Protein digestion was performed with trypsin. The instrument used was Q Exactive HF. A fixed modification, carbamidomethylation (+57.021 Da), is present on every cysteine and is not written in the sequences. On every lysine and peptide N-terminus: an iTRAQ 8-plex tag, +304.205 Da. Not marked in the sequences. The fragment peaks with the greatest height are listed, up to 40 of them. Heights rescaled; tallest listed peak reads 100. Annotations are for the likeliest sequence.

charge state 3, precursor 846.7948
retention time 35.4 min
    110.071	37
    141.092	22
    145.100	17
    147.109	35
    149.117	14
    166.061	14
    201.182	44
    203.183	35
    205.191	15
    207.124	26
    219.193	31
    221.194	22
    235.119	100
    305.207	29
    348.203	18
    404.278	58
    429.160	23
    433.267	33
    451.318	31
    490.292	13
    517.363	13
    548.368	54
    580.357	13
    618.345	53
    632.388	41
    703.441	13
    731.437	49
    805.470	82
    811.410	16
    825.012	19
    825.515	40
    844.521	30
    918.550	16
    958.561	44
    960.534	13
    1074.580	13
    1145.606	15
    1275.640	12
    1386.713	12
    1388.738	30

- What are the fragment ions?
  451.318 is y1 +K; 580.357 is y2 +E; 805.470 is y4 +PQ; 918.550 is y5 +L; 433.267 is b1 +Q; 490.292 is b2 +G; 618.345 is b3 +Q; 731.437 is b4 +I; 844.521 is b5 +I; 958.561 is b6 +N; 1386.713 is b10; 703.441 is a4; 348.203 is PHL internal; 429.160 is PSED internal; 110.071 is H immonium

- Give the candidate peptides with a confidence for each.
  1) QGQIINPSEDPHLPQEK, probability 99%

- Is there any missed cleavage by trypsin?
  No missed sites.